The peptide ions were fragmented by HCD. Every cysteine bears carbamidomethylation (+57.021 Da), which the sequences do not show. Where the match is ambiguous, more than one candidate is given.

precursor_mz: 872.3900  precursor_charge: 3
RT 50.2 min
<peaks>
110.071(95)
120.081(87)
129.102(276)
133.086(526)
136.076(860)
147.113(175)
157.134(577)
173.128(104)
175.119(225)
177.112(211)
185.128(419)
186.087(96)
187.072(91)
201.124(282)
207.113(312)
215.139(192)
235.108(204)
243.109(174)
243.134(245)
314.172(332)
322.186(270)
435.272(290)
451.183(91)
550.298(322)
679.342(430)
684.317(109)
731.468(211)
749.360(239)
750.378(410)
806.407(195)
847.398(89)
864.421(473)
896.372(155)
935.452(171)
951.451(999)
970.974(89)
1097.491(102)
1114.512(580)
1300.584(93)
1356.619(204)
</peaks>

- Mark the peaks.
  y1 = 175.12; y2 = 322.19; y3 = 435.27; y4 = 550.30; y5 = 679.34; y6 = 750.38; y7 = 864.42; y8 = 951.45; y9 = 1114.51; y12 = 1356.62; b2 = 235.11; b4 = 451.18; y7-NH3 = 847.40; y9-NH3 = 1097.49; a2 = 207.11; internal-LA-CO = 157.13; internal-LA = 185.13; internal-AN = 186.09; internal-EG = 187.07; internal-GGQ = 243.11; imm(F) = 120.08; imm(Y) = 136.08

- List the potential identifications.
  AYTDLANM(ox)YAEGGQYSNAEDIFR
ID confidence: 0.90

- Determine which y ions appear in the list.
  y1, y2, y3, y4, y5, y6, y7, y8, y9 and y12.

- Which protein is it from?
  Interferon-induced protein with tetratricopeptide repeats 5 (IFIT5, Q13325), residues 340 to 362.

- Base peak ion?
  Identity of m/z 951.451: y8 - the last 8 residues (SNAEDIFR), charge 1+.

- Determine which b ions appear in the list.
  b2 and b4.